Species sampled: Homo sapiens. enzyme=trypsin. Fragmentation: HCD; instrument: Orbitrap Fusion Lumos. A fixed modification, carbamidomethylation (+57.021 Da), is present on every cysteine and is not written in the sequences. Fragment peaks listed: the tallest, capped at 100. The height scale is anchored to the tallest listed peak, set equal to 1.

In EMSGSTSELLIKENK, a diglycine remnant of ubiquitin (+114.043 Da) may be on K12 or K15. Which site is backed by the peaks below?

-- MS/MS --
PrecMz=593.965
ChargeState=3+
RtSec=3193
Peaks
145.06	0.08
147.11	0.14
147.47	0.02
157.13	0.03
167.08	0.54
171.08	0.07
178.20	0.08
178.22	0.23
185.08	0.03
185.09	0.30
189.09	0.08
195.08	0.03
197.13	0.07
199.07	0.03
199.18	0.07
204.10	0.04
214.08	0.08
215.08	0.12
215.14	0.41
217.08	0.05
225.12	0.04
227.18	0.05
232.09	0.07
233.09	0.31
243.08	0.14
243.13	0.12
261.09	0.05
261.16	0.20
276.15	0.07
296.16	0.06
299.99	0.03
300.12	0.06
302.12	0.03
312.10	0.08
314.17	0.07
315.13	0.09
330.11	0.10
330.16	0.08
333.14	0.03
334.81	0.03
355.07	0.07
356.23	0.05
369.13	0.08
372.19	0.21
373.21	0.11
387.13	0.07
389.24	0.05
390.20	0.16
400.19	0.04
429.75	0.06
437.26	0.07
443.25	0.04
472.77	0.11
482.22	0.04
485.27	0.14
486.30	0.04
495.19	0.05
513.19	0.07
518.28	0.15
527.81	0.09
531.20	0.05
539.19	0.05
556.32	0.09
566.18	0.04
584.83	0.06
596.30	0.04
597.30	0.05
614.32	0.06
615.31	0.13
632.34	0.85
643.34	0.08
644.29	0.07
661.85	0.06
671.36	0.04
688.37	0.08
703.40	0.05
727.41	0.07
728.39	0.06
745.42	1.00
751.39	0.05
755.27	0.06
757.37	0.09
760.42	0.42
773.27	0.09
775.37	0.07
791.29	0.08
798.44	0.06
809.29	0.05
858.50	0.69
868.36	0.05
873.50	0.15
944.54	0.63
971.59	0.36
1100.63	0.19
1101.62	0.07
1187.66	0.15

EMSGSTSELLIK[+114.0429]ENK, with K12 as the site. The ion evidence from y1 at 147.11 and y3 at 390.20 matches a modified K12 and not a modification on K15.

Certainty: almost certain, 99%
Fragment ions: 145.06 internal SG, 147.11 y1, 171.08 internal ST-18, 189.09 internal ST, 199.07 internal SE-18, 199.18 internal LL-28, 214.08 internal SGS-18, 215.14 internal EL-28, 217.08 internal SE, 225.12 internal EL-18, 227.18 internal LL, 232.09 internal SGS, 233.09 a2, 243.08 b2-18, 243.13 internal EL, 261.09 b2, 261.16 y2, 330.11 b3-18, 330.16 internal SEL, 333.14 internal SGST, 356.23 internal IK[+114.0429], 372.19 y3-18, 373.21 y5^2, 387.13 b4-18, 390.20 y3, 429.75 y6^2, 443.25 internal SELL, 485.27 internal IK[+114.0429]E, 486.30 y7^2, 614.32 y4-18, 615.31 y4-17, 632.34 y4, 688.37 y11^2, 727.41 y5-18, 728.39 y5-17, 745.42 y5, 751.39 y13-18^2, 791.29 b8-18, 809.29 b8, 858.50 y6, 971.59 y7, 1100.63 y8, 1187.66 y9